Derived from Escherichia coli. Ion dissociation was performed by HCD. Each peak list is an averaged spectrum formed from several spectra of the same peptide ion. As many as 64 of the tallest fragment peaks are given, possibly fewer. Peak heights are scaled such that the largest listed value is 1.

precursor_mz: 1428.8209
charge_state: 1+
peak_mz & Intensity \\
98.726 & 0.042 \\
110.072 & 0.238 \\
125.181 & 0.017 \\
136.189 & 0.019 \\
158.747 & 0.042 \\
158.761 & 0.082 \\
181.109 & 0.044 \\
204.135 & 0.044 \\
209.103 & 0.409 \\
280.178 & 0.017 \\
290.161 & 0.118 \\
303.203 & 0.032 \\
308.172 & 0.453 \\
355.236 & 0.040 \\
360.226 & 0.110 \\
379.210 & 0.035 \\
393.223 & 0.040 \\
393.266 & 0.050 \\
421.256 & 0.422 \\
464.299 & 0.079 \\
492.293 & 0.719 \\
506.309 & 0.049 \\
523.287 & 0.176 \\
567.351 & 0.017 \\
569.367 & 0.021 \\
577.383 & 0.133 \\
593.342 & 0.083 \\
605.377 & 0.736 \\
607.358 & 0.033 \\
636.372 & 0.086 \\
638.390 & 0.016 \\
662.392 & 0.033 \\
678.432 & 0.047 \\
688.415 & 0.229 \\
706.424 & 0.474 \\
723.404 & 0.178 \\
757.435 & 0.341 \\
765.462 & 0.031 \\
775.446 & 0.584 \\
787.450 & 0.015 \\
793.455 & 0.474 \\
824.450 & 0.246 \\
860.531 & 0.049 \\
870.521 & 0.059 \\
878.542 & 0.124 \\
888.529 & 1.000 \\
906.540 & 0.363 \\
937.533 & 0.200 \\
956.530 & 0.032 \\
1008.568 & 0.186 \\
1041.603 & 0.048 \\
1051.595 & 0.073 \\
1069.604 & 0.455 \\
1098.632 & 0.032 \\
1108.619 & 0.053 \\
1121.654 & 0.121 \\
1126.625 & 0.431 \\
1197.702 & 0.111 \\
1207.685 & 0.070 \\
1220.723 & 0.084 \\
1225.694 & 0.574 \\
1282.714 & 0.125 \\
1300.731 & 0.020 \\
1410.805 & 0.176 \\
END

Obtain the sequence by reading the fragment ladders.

For precursor m/z 1428.8209 and charge 1+: neutral mass 1427.814 Da.

y series | from C-terminus | start H2O + H+ (19.018):
y2 204.135: +185.117 = a gap (could be G + K, in either order)
y3 303.203: +99.068 = V
y4 360.226: +57.023 = G
y5 523.287: +163.061 = Y
y6 636.372: +113.085 = L/I
y7 723.404: +87.032 = S
y8 824.450: +101.046 = T
y9 937.533: +113.083 = L/I
y10 1008.568: +71.035 = A
y11 1121.654: +113.086 = L/I
y12 1220.723: +99.069 = V
Gap from the last y ion to MH+: 208.10 = a gap (could be A + H, in either order)

Starting from a proton (1.007), the b series reads from the N-terminus:
b2 209.103: +208.096 = a gap (could be A + H, in either order)
b3 308.172: +99.069 = V
b4 421.256: +113.084 = L/I
b5 492.293: +71.037 = A
b6 605.377: +113.084 = L/I
b7 706.424: +101.047 = T
b8 793.455: +87.031 = S
b9 906.540: +113.085 = L/I
b10 1069.604: +163.064 = Y
b11 1126.625: +57.021 = G
b12 1225.694: +99.069 = V
b13 1282.714: +57.020 = G
(MH+ - H2O) less the final b ion: 128.10 = K

What the steps support is <gap 208.096>VLALTSLYGVGK; they leave the rest open. Leu and Ile weigh the same, so both are written L.

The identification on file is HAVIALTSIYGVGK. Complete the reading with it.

208.096: HA, 208.096 by calculation
Calculated mass 1427.814 Da; observed 1427.814 Da.

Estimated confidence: near certain, 99%
Fragment assignments: 110.07 = imm H | 181.11 = a2 | 204.14 = y2 | 209.10 = b2 | 280.18 = a3 | 303.20 = y3 | 308.17 = b3 | 355.24 = internal AVIA | 360.23 = y4 | 393.27 = a4 | 421.26 = b4 | 464.30 = a5 | 492.29 = b5 | 523.29 = y5 | 577.38 = a6 | 605.38 = b6 | 636.37 = y6 | 678.43 = a7 | 688.42 = b7-H2O | 706.42 = b7 | 723.40 = y7 | 765.46 = a8 | 775.45 = b8-H2O | 793.46 = b8 | 824.45 = y8 | 878.54 = a9 | 888.53 = b9-H2O | 906.54 = b9 | 937.53 = y9 | 1008.57 = y10 | 1041.60 = a10 | 1051.60 = b10-H2O | 1069.60 = b10 | 1098.63 = a11 | 1108.62 = b11-H2O | 1121.65 = y11 | 1126.63 = b11 | 1197.70 = a12 | 1207.69 = b12-H2O | 1220.72 = y12 | 1225.69 = b12 | 1282.71 = b13 | 1410.81 = precursor-H2O